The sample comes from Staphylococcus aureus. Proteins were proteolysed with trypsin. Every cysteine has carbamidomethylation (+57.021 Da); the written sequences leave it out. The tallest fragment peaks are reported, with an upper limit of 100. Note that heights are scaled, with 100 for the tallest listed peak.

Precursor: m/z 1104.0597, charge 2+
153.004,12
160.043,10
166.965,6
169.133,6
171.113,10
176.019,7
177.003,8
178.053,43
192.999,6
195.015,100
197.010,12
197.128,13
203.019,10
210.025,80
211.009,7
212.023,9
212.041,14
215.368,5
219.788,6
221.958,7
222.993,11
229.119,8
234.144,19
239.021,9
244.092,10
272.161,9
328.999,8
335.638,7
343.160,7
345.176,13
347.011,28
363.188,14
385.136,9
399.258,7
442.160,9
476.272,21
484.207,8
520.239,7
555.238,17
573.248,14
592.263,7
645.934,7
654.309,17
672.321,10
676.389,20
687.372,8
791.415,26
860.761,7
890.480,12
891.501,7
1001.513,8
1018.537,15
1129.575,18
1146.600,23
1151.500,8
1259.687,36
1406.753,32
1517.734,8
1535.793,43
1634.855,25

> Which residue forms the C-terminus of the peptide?
K = lysine.

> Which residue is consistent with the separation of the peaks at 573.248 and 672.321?
Difference 99.073, in line with valine (V) (residue mass 99.068).

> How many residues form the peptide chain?
Peptide length = 20 residues.

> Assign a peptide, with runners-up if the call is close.
GLTDGEVEFLQQVDSLLESK (99%)

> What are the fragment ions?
{"y2": 234.14, "y3": 363.19, "y4": 476.27, "y6": 676.39, "y7": 791.42, "y8": 890.48, "y9": 1018.54, "y10": 1146.60, "y11": 1259.69, "y12": 1406.75, "y13": 1535.79, "y14": 1634.86, "b2": 171.11, "b3": 272.16, "b6": 573.25, "b7": 672.32, "y3-H2O": 345.18, "y9-NH3": 1001.51, "y10-NH3": 1129.58, "b6-H2O": 555.24, "b7-H2O": 654.31, "EV internal": 229.12, "QVD internal": 343.16}

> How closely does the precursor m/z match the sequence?
The calculated value is m/z 1104.0575, and the resulting error is +2.0 ppm.

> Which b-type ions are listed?
b2, b3, b6 and b7.

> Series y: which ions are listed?
y2, y3, y4, y6, y7, y8, y9, y10, y11, y12, y13 and y14.